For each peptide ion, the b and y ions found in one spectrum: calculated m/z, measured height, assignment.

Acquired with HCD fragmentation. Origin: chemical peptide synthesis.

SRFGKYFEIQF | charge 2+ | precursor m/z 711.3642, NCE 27
166.09 6 y1+
244.14 9 b2+
294.14 49 y2+
391.21 4 b3+
407.23 11 y3+
443.73 3 b7++
448.23 5 b4+
508.25 26 b8++
536.27 3 y4+
564.80 52 b9++
576.33 20 b5+
628.82 100 b10++
683.34 3 y5+
739.39 17 b6+
846.40 3 y6+
886.46 22 b7+
974.50 2 y7+
1015.50 62 b8+
1128.58 86 b9+
1178.59 3 y9+
1256.64 3 b10+

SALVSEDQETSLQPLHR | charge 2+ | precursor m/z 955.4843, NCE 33
159.08 12 b2+
175.12 20 y1+
272.16 86 b3+
312.18 14 y2+
371.23 15 b4+
425.26 4 y3+
458.26 5 b5+
522.31 100 y4+
587.30 3 b6+
650.37 26 y5+
662.34 3 y11++
702.33 6 b7+
726.86 3 y12++
763.46 14 y6+
770.37 10 y13++
819.91 9 y14++
850.49 24 y7+
876.45 4 y15++
951.54 43 y8+
959.43 5 b9+
1060.48 1 b10+
1080.58 27 y9+
1208.64 26 y10+
1323.67 26 y11+
1452.71 15 y12+
1539.74 42 y13+
1638.81 5 y14+

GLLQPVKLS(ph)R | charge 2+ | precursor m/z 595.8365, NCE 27
171.11 23 b2+
175.12 7 y1+
284.20 69 b3+
390.21 5 y6++
412.26 23 b4+
454.24 2 y7++
509.31 2 b5+
510.78 6 y8++
583.30 3 y4+
608.38 3 b6+
779.42 100 y6+
907.48 3 y7+

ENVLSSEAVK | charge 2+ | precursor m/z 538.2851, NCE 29
147.11 7 y1+
244.09 36 b2+
246.18 5 y2+
317.22 6 y3+
343.16 15 b3+
367.21 2 y7++
533.29 19 y5+
620.33 100 y6+
733.41 77 y7+
832.48 24 y8+
946.52 2 y9+

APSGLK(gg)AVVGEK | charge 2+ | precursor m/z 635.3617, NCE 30
147.11 10 y1+
169.10 13 b2+
256.13 7 b3+
276.16 3 y2+
313.15 4 b4+
333.18 22 y3+
422.75 2 y7++
426.23 5 b5+
432.25 15 y4+
479.29 3 y8++
507.80 4 y9++
531.31 7 y5+
551.32 17 y10++
599.84 100 y11++
602.35 20 y6+
668.37 7 b6+
739.41 4 b7+
838.48 7 b8+
844.49 19 y7+
937.55 7 b9+
957.57 5 y8+
994.57 2 b10+
1014.59 19 y9+
1101.63 32 y10+
1123.61 3 b11+
1198.68 2 y11+

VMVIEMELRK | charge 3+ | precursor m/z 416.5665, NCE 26
147.11 7 y1+
231.12 46 b2+
303.21 3 y2+
330.18 2 b3+
338.69 5 y5++
403.22 19 y6++
416.30 19 y3+
459.76 67 y7++
509.29 96 y8++
545.34 20 y4+
574.81 71 y9++
676.38 43 y5+
805.42 100 y6+
918.51 41 y7+
1017.58 2 y8+

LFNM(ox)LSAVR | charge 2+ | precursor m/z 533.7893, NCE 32
175.12 30 y1+
261.16 35 b2+
274.19 9 y2+
345.22 17 y3+
346.69 8 y6++
375.20 17 b3+
403.71 18 y7++
432.26 97 y4+
477.25 17 y8++
522.24 9 b4+
545.34 85 y5+
692.38 41 y6+
806.42 100 y7+
953.49 18 y8+

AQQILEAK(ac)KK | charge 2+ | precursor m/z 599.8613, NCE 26
147.11 12 y1+
200.10 70 b2+
275.21 12 y2+
328.16 63 b3+
436.28 1 y7++
441.25 26 b4+
445.31 11 y3+
500.31 72 y8++
516.35 23 y4+
554.33 8 b5+
564.34 19 y9++
645.39 43 y5+
683.37 7 b6+
754.41 2 b7+
758.48 100 y6+
871.56 72 y7+
924.51 7 b8+
999.62 94 y8+

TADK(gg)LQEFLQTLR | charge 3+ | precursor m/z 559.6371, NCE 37
173.09 27 b2+
175.12 28 y1+
265.63 2 b4++
288.12 6 b3+
288.20 7 y2+
315.70 3 y5++
322.17 3 b5++
389.25 45 y3+
517.31 100 y4+
530.26 8 b4+
630.39 85 y5+
643.34 12 b5+
771.40 5 b6+
777.46 63 y6+
900.44 8 b7+
906.50 55 y7+
1034.56 28 y8+
1047.51 3 b8+
1147.65 20 y9+

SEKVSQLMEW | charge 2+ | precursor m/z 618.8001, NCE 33
205.10 100 y1+
217.08 10 b2+
330.17 7 b6++
334.14 17 y2+
345.18 11 b3+
386.71 6 b7++
444.25 37 b4+
465.18 6 y3+
531.28 11 b5+
575.28 4 y9++
659.34 36 b6+
772.42 56 b7+
903.46 21 b8+
1020.52 7 y8+
1032.50 20 b9+

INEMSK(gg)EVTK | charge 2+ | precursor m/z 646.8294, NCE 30
147.11 18 y1+
228.13 69 b2+
248.16 26 y2+
347.23 13 y3+
357.18 53 b3+
403.22 2 y6++
468.74 6 y7++
476.27 21 y4+
488.22 4 b4+
533.27 15 y8++
573.78 2 b9++
590.29 43 y9++
718.41 21 y5+
805.44 98 y6+
817.39 3 b6+
936.48 92 y7+
946.43 3 b7+
1045.50 4 b8+
1065.52 100 y8+
1146.55 2 b9+
1179.57 47 y9+

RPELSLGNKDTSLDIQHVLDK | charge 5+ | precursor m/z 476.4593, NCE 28
147.11 36 y1+
254.16 35 b2+
262.14 22 y2+
292.16 11 b5++
306.18 7 y5++
375.22 19 y3+
383.20 100 b3+
426.75 22 y7++
474.29 14 y4+
484.26 46 y8++
496.29 62 b4+
504.61 7 y13+++
540.81 23 y9++
542.62 8 y14+++
547.29 10 b15+++
555.80 7 b10++
561.63 96 y15+++
583.32 74 b5+
584.32 39 y10++
599.32 45 y16+++
606.32 10 b11++
611.35 42 y5+
628.33 35 y17+++
634.85 14 y11++
649.84 5 b12++
692.36 21 y12++
696.40 5 b6+
706.38 8 b13++
739.41 27 y6+
756.41 12 y13++
841.94 9 y15++
852.49 8 y7+
867.47 6 b8+
884.47 6 b16++
967.52 18 y8+

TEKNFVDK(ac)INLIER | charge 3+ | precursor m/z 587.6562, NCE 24
175.12 5 y1+
231.10 6 b2+
304.16 13 y2+
322.69 6 y5++
360.19 2 b6++
379.23 5 y6++
417.25 30 y3+
417.70 3 b7++
464.28 7 y7++
473.24 2 b4+
502.76 25 b8++
521.80 6 y8++
530.33 22 y4+
559.30 10 b9++
616.32 10 b10++
620.30 9 b5+
644.37 100 y5+
672.86 12 b11++
719.37 11 b6+
757.46 34 y6+
765.94 20 y12++
830.46 3 y13++
834.40 8 b7+
927.56 5 y7+
1004.50 26 b8+
1042.59 13 y8+
1117.59 4 b9+
1231.63 2 b10+

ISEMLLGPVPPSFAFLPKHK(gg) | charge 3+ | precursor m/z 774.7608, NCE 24
261.16 2 y1+
330.17 5 b3+
461.21 15 b4+
574.29 17 b5+
623.36 6 y4+
687.37 10 b6+
691.88 81 y11++
741.42 3 y12++
744.40 8 b7+
789.94 46 y13++
818.45 100 y14++
875.00 46 y15++
931.54 12 y16++
954.55 2 y7+
997.06 3 y17++
1285.71 3 y10+
1382.76 5 y11+